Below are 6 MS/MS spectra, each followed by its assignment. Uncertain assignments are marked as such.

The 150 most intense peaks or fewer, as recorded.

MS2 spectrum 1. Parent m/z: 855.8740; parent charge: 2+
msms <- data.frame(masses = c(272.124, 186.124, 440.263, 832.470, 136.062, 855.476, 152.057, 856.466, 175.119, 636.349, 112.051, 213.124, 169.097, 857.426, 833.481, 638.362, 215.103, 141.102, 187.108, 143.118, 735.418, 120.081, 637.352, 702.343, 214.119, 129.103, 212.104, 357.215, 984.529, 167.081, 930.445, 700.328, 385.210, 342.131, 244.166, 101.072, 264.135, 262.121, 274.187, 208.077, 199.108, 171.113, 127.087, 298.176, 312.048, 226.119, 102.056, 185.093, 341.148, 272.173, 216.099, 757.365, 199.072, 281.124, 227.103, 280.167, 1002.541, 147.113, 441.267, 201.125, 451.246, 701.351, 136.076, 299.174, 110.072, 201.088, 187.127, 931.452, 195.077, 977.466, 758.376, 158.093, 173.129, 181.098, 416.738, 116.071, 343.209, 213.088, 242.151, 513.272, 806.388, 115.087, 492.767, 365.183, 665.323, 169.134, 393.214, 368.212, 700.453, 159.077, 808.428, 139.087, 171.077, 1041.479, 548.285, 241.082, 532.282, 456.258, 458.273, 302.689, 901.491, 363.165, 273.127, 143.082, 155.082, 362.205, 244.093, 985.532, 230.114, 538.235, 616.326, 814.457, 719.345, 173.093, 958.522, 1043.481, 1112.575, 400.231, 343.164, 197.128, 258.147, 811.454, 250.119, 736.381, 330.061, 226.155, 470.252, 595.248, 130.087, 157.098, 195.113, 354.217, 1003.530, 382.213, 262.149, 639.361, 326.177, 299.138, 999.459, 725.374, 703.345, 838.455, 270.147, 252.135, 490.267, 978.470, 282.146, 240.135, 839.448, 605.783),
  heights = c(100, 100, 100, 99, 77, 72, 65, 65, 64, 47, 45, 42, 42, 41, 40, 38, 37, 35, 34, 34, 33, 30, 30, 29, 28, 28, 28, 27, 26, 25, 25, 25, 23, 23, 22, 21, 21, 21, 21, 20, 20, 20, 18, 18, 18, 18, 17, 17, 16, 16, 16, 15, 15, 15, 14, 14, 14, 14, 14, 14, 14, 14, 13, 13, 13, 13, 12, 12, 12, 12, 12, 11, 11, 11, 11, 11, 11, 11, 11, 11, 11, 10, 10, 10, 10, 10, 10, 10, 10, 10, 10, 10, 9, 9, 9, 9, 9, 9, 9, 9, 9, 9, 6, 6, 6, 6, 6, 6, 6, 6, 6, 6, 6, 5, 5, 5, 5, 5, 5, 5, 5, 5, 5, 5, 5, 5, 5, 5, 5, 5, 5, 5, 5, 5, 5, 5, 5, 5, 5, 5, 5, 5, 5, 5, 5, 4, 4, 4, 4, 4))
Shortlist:
  DVGIQTS(ph)PPPTPS(ph)VR, tentative, 55%
  DVGIQT(ph)SPPPTPS(ph)VR, speculative, 20%
  DVGIQTS(ph)PPPT(ph)PSVR, speculative, 5%
The site of the modification is ambiguous.
Protein match: Peroxisomal membrane protein PEX14 (pex33, Q7RY61)
Residues: 266-280
Neutral mass: 1709.733 Da
Ion assignments, taking the likeliest candidate: 101.072 imm Q | 158.093 y1-NH3 | 175.119 y1 | 187.108 a2 | 215.103 b2 | 272.124 b3 | 273.127 b3 M+1 | 274.187 y2 | 299.174 GIQ internal | 343.209 y3-H3PO4 | 357.215 a4 | 368.212 y7-H3PO4(2+) | 385.210 b4 | 393.214 PPPT internal | 416.738 y8-H3PO4(2+) | 440.263 y4-H3PO4 | 441.267 y4-H3PO4 M+1 | 490.267 PPPTP internal | 513.272 b5 | 538.235 y4 | 638.362 y6-H3PO4 | 639.361 y6-H3PO4 M+1 | 735.418 y7-H3PO4 | 832.470 y8-H3PO4 | 930.445 y8 | 931.452 y8 M+1 | 999.459 y9-H3PO4

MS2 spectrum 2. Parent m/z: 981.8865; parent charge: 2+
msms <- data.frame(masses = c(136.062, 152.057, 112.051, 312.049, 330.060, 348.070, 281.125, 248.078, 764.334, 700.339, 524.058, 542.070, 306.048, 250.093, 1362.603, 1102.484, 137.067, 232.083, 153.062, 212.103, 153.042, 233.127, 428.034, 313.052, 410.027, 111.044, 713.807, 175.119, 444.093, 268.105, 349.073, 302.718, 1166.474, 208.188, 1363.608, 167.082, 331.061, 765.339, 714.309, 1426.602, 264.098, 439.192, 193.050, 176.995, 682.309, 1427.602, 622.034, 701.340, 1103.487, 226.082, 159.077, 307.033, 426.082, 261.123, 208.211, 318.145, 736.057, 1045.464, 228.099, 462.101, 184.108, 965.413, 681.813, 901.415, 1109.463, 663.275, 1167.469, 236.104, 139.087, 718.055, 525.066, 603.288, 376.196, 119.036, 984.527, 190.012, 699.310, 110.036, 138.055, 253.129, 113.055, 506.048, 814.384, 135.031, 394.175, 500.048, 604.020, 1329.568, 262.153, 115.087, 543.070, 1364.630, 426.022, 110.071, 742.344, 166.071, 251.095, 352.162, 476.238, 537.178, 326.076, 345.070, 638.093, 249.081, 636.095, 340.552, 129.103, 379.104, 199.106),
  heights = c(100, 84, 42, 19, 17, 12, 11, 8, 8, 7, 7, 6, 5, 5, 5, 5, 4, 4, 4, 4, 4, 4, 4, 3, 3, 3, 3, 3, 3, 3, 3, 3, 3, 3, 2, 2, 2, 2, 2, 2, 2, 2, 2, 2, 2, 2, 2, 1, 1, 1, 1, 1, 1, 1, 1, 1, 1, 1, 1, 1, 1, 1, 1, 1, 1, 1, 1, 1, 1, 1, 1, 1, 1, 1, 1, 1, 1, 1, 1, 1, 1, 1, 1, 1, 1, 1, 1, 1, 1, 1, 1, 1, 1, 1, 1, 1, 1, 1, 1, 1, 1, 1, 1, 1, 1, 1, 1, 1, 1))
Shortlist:
  SAS(ph)PNPYGGSSNPGSM(ox)NSR, fair, 80%
  S(ph)ASPNPYGGSSNPGSM(ox)NSR, speculative, 5%
The site of the modification is ambiguous.
Protein match: SH3 domain-containing protein (NCU10905, A7UWG5)
Residues: 889-907
Neutral mass: 1961.758 Da
Ion assignments, taking the likeliest candidate: 159.077 b2 | 175.119 y1 | 228.099 b3-H3PO4 | 262.153 y2 | 326.076 b3 | 376.196 y3 | 439.192 b5-H3PO4 | 537.178 b5 | 603.288 y6-CH4SO | 699.310 b7-H3PO4 | 700.339 y7-CH4SO | 701.340 y7-CH4SO M+1 | 713.807 y14(2+) | 714.309 y14(2+) M+1 | 764.334 y7 | 765.339 y7 M+1 | 814.384 y8-CH4SO | 901.415 y9-CH4SO | 965.413 y9 | 1045.464 y11-CH4SO | 1102.484 y12-CH4SO | 1103.487 y12-CH4SO M+1 | 1109.463 y11 | 1166.474 y12 | 1167.469 y12 M+1 | 1329.568 y13 | 1362.603 y14-CH4SO | 1363.608 y14-CH4SO M+1 | 1426.602 y14 | 1427.602 y14 M+1

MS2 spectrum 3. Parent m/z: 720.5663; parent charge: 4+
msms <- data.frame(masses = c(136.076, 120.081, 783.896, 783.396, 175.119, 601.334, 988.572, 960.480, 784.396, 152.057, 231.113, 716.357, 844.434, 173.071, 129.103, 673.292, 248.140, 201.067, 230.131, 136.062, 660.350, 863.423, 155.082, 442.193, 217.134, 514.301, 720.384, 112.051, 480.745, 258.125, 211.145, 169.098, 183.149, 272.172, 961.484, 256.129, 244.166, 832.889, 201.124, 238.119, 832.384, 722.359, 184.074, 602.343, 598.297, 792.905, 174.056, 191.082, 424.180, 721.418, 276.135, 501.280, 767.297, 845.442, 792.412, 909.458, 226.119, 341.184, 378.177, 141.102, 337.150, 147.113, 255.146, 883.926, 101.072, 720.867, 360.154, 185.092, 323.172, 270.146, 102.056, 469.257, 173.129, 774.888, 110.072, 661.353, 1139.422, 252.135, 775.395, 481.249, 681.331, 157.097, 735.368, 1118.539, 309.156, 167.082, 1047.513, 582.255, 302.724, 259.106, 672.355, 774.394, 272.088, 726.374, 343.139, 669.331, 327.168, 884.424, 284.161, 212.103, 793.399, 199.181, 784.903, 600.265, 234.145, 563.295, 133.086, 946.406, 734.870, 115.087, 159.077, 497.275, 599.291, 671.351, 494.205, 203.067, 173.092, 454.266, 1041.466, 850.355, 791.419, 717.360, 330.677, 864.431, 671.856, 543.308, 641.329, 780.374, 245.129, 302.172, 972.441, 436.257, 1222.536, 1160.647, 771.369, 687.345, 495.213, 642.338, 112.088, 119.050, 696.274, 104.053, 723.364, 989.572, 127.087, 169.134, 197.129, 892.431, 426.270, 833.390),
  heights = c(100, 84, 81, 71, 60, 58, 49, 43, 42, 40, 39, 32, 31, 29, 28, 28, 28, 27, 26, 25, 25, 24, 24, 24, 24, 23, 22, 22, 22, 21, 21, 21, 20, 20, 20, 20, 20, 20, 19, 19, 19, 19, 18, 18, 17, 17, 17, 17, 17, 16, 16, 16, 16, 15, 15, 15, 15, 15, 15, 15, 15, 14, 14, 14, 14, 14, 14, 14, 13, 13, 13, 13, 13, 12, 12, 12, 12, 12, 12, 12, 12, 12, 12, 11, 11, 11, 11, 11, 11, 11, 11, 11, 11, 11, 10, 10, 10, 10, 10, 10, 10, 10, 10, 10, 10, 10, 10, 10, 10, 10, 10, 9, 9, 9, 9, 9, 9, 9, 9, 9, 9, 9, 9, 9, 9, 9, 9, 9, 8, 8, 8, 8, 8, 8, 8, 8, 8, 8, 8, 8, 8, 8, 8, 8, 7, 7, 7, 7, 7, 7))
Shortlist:
  RT(ph)QTEATSDSYPGTADASPFDSPLER, tentative, 45%
  RTQT(ph)EATSDSYPGTADASPFDSPLER, tentative, 40%
The site of the modification is ambiguous.
Protein match: Delta-12 fatty acid desaturase (ods, Q7S463)
Residues: 18-43
Neutral mass: 2878.236 Da
Ion assignments, taking the likeliest candidate: 101.072 imm Q | 102.056 imm E | 112.088 imm R-NH3 | 120.081 imm F | 136.076 imm Y | 175.119 y1 | 238.119 PGT-H2O internal | 256.129 PGT internal | 327.168 PGTA internal | 360.154 PFD internal | 442.193 PGTAD internal | 469.257 b4-H3PO4 | 480.745 y8(2+) | 481.249 y8(2+) M+1 | 497.275 y4-NH3 | 514.301 y4 | 598.297 b5-H3PO4 | 601.334 y5 | 602.343 y5 M+1 | 669.331 b6-H3PO4 | 696.274 b5 | 716.357 y6 | 717.360 y6 M+1 | 767.297 b6 | 771.369 y15-H2O(2+) | 780.374 y15(2+) | 850.355 b7-H2O | 863.423 y7 | 864.431 y7 M+1 | 960.480 y8 | 961.484 y8 M+1 | 972.441 b9-H3PO4 | 1047.513 y9 | 1118.539 y10 | 1139.422 b10-H2O | 1222.536 b11-H3PO4

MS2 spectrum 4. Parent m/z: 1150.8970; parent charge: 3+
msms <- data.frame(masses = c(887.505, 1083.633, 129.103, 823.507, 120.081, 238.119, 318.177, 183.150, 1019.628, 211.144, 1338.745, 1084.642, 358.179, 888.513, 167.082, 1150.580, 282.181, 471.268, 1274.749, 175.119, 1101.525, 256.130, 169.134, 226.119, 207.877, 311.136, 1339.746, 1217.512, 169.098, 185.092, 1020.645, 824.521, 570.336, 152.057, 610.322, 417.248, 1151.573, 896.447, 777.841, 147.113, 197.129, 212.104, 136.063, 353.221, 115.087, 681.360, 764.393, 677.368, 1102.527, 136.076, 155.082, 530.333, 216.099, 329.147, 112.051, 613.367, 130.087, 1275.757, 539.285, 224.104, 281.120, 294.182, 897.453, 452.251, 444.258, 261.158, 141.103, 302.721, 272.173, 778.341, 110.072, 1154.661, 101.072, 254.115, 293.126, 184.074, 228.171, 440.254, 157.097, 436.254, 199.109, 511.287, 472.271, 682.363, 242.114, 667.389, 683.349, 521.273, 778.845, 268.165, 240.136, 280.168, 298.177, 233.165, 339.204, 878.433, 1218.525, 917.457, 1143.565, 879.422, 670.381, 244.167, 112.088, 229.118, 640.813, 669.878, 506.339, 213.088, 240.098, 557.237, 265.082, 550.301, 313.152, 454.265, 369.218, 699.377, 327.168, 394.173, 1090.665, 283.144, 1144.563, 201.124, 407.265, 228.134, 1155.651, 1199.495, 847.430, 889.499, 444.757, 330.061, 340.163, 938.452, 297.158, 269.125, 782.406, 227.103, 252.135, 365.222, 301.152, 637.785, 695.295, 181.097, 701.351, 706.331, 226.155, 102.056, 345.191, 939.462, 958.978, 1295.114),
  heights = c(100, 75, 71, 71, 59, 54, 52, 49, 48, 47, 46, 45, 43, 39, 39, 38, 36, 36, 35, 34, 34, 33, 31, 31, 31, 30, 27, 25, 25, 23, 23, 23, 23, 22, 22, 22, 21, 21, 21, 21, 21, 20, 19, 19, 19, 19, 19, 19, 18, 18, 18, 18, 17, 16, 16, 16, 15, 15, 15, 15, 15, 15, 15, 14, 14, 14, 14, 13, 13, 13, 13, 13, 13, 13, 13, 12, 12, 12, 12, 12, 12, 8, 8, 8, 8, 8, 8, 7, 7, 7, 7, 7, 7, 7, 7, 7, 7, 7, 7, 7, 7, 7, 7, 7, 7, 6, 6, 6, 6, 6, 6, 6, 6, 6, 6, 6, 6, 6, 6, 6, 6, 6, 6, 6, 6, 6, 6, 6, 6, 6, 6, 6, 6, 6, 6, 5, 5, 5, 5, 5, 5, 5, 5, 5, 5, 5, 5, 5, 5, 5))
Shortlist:
  VKESTSS(ph)PSAYPGSSPLAATNPSAPVPIM(ox)LVGNK, tentative, 45%
  VKESTS(ph)SPSAYPGSSPLAATNPSAPVPIM(ox)LVGNK, speculative, 15%
  VKESTSSPS(ph)AYPGSSPLAATNPSAPVPIM(ox)LVGNK, speculative, 10%
  VKES(ph)TSSPSAYPGSSPLAATNPSAPVPIM(ox)LVGNK, speculative, 10%
The site of the modification is ambiguous.
Neutral mass: 3449.669 Da
Ion assignments, taking the likeliest candidate: 102.056 imm E | 129.103 y1-H2O | 130.087 y1-NH3 | 136.076 imm Y | 147.113 y1 | 211.144 b2-NH3 | 224.104 PGS-H2O internal | 228.171 b2 | 238.119 PSA-H2O internal | 242.114 PGS internal | 256.130 PSA internal | 261.158 y2 | 268.165 APV internal | 280.168 SPL-H2O internal | 282.181 PLA internal | 294.182 PVP internal | 298.177 SPL internal | 301.152 y3-NH3 | 313.152 TNP internal | 318.177 y3 | 329.147 PGSS internal | 339.204 b3-H2O | 353.221 PLAA internal | 358.179 PIM(ox) internal | 365.222 APVP internal | 407.265 PVPI internal | 417.248 y4 | 444.258 y8(2+) | 444.757 y8(2+) M+1 | 452.251 PSAPV internal | 454.265 PLAAT internal | 471.268 PIM(ox)L internal | 472.271 PIM(ox)L internal M+1 | 530.333 y5 | 539.285 PGSSPL internal | 570.336 PIM(ox)LV internal | 613.367 y6-CH4SO | 667.389 PVPIM(ox)L internal | 669.878 y13(2+) | 670.381 y13(2+) M+1 | 677.368 y6 | 701.351 b7-H3PO4 | 823.507 y8-CH4SO | 887.505 y8 | 888.513 y8 M+1 | 1019.628 y10-CH4SO | 1083.633 y10 | 1084.642 y10 M+1 | 1090.665 y11-CH4SO | 1154.661 y11 | 1199.495 b11-H2O | 1217.512 b11 | 1218.525 b11 M+1 | 1274.749 y13-CH4SO | 1275.757 y13-CH4SO M+1 | 1338.745 y13 | 1339.746 y13 M+1

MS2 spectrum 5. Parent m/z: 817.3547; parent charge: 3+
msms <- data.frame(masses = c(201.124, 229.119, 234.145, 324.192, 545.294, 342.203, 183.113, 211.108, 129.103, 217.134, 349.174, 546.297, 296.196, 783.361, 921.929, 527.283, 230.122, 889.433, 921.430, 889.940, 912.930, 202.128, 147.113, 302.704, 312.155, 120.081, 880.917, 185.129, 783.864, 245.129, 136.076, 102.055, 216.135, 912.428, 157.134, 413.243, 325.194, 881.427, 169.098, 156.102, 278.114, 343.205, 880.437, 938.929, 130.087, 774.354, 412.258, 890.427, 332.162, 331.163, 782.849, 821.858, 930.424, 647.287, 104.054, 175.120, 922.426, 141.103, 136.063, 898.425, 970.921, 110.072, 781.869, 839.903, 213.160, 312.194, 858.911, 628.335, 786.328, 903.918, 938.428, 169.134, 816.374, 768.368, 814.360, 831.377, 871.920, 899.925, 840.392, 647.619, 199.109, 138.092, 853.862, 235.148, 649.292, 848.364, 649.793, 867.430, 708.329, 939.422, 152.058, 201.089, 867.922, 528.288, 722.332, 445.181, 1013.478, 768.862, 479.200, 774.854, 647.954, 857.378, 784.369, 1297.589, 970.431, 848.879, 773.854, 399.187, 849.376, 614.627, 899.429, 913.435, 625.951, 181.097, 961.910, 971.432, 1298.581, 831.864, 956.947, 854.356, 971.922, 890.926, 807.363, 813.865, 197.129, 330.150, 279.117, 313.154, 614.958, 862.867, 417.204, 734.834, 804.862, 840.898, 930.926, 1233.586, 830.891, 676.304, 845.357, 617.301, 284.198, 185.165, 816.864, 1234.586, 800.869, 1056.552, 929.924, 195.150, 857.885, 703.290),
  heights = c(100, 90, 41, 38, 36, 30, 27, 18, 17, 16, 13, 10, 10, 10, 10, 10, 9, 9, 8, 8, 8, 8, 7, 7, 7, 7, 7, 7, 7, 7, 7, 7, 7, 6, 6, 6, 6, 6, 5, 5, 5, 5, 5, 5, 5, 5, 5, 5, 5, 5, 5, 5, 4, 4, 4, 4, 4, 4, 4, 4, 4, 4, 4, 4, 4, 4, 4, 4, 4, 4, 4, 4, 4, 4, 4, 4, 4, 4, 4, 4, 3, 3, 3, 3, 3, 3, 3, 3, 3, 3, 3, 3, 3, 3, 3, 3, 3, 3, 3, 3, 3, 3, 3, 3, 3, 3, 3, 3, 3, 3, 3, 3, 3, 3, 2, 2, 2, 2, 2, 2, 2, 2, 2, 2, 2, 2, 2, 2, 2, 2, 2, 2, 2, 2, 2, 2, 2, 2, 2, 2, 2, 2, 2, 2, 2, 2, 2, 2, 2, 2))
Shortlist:
  EVLAPFS(ph)M(ox)SHTNGRTT(ph)PVDSK, speculative, 30%
  EVLAPFSM(ox)SHT(ph)NGRTT(ph)PVDSK, speculative, 15%
  EVLAPFSM(ox)S(ph)HTNGRTT(ph)PVDSK, speculative, 15%
  EVLAPFSM(ox)SHTNGRT(ph)T(ph)PVDSK, speculative, 10%
The site of the modification is ambiguous.
Neutral mass: 2449.042 Da
Ion assignments, taking the likeliest candidate: 102.055 a1 | 104.054 imm M | 110.072 imm H | 120.081 imm F | 129.103 y1-H2O | 130.087 y1-NH3 | 141.103 AP-CO internal | 147.113 y1 | 157.134 LA-CO internal | 169.098 AP internal | 169.134 PV-CO internal | 185.129 LA internal | 185.165 VL-CO internal | 197.129 PV internal | 201.124 a2 | 202.128 a2 M+1 | 211.108 b2-H2O | 213.160 VL internal | 216.135 y2-H2O | 217.134 PF-CO internal | 229.119 b2 | 230.122 b2 M+1 | 234.145 y2 | 235.148 y2 M+1 | 245.129 PF internal | 284.198 VLA internal | 312.155 PVD internal | 324.192 b3-H2O | 325.194 b3-H2O M+1 | 331.163 y3-H2O | 342.203 b3 | 343.205 b3 M+1 | 349.174 y3 | 399.187 PVDS internal | 413.243 b4 | 527.283 y5-H2O | 528.288 y5-H2O M+1 | 545.294 y5 | 546.297 y5 M+1 | 628.335 y6-H3PO4 | 848.364 y15-H3PO4(2+) | 970.431 y17-H3PO4(2+) | 1056.552 y10-H3PO4

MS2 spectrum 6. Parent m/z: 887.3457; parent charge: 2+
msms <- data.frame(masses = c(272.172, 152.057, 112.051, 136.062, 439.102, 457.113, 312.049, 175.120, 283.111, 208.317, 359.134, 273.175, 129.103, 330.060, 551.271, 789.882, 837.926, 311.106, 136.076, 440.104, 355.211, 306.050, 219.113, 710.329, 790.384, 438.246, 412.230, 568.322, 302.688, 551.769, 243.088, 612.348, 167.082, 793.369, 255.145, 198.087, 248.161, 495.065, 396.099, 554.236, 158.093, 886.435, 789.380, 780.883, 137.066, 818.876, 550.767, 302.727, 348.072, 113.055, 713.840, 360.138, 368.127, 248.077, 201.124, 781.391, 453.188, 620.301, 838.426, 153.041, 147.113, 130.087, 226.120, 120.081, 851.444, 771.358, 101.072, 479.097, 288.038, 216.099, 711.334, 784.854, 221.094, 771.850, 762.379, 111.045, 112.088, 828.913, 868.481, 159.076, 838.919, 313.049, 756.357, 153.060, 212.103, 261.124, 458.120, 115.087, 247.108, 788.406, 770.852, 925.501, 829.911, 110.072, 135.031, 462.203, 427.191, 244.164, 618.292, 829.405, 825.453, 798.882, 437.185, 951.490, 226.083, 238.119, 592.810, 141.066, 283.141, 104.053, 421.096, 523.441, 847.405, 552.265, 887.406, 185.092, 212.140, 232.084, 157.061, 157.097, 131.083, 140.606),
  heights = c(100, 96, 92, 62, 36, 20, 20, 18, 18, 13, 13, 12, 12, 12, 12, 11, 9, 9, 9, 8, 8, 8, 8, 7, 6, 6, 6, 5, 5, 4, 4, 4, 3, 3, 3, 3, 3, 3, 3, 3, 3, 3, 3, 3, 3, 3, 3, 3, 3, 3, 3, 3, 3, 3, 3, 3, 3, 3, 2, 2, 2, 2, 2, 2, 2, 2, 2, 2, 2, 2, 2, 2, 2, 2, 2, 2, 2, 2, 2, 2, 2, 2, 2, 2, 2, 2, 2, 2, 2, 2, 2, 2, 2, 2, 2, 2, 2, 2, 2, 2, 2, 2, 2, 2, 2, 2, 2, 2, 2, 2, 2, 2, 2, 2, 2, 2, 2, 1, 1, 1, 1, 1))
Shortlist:
  M(ox)YGT(ph)GTGAQTGVTT(ph)PR, tentative, 50%
  M(ox)YGTGT(ph)GAQTGVTT(ph)PR, speculative, 25%
  M(ox)YGTGTGAQT(ph)GVTT(ph)PR, speculative, 15%
The site of the modification is ambiguous.
Protein match: Fatty acid synthase subunit beta (cel-2, V5IMJ4)
Residues: 1-16
Neutral mass: 1772.677 Da
Ion assignments, taking the likeliest candidate: 101.072 imm Q | 104.053 imm M | 112.088 imm R-NH3 | 136.076 imm Y | 158.093 y1-NH3 | 175.120 y1 | 198.087 GTG-H2O internal | 216.099 GTG internal | 247.108 b2-CH4SO | 255.145 y2-NH3 | 272.172 y2 | 273.175 y2 M+1 | 283.111 a2 | 311.106 b2 | 355.211 y3-H3PO4 | 368.127 b3 | 453.188 y3 | 554.236 y4 | 612.348 y6-H3PO4 | 710.329 y6 | 711.334 y6 M+1 | 793.369 y7-H2O

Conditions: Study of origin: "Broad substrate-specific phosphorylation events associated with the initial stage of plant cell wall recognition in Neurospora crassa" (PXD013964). The biological material was derived from Neurospora crassa. Mycelia lysed, reduced, alkylated, trypsin digested, C18 desalted; 200 µg peptides enriched for phosphopeptides by Fe3+-NTA IMAC; label-free LC-MS/MS on Q Exactive (HF) for global and phospho-proteome. The protease used was trypsin.